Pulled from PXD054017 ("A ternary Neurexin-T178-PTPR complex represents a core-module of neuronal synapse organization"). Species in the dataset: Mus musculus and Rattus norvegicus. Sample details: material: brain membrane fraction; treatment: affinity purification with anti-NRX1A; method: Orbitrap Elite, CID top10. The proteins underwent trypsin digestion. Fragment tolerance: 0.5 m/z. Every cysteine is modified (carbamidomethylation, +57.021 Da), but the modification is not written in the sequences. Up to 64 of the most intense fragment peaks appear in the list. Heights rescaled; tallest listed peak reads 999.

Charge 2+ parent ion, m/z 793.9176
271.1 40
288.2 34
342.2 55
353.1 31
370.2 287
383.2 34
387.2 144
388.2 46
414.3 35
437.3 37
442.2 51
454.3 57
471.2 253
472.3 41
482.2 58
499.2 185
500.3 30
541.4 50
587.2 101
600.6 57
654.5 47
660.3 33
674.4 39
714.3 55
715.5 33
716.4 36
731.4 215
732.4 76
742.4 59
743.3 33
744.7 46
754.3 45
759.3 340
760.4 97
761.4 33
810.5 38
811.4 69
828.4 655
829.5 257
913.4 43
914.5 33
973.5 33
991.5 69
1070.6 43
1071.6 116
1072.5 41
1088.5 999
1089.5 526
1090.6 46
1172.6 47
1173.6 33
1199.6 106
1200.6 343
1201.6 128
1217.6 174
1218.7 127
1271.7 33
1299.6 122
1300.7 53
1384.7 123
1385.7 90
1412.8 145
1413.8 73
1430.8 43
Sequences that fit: {"VGGREPYPGSAEVIR": "99%"}
Mods: none | Molecular formula: C69H111N21O22 | Mass error: -0.4 ppm | Share of listed intensity explained: 87% | Order not fixed by the main ion series: V1-G2, G3-R4
Explained peaks:
271.1 40 y2-NH3
288.2 34 y2
342.2 55 a4
353.1 31 b4-NH3
370.2 287 b4
383.2 34 n/a
387.2 144 y3
388.2 46 y3 13C
414.3 35 n/a
437.3 37 n/a
442.2 51 n/a
454.3 57 n/a
471.2 253 a5
472.3 41 n/a
482.2 58 b5-NH3
499.2 185 b5
500.3 30 b5 13C
541.4 50 n/a
587.2 101 y5
600.6 57 n/a
654.5 47 n/a
660.3 33 n/a
674.4 39 y6
714.3 55 y7-NH3
715.5 33 n/a
716.4 36 n/a
731.4 215 y7
732.4 76 y7 13C
742.4 59 b7-NH3
743.3 33 b7-NH3 13C
744.7 46 n/a
754.3 45 n/a
759.3 340 b7
760.4 97 b7 13C
761.4 33 n/a
810.5 38 y8-H2O
811.4 69 y8-NH3
828.4 655 y8
829.5 257 y8 13C
913.4 43 b9
914.5 33 n/a
973.5 33 y9-H2O
991.5 69 y9
1070.6 43 y10-H2O
1071.6 116 b11
1072.5 41 b11 13C
1088.5 999 y10
1089.5 526 y10 13C
1090.6 46 n/a
1172.6 47 a12
1173.6 33 n/a
1199.6 106 y11-H2O
1200.6 343 b12
1201.6 128 b12 13C
1217.6 174 y11
1218.7 127 y11 13C
1271.7 33 n/a
1299.6 122 b13
1300.7 53 b13 13C
1384.7 123 a14
1385.7 90 n/a
1412.8 145 b14
1413.8 73 n/a
1430.8 43 y13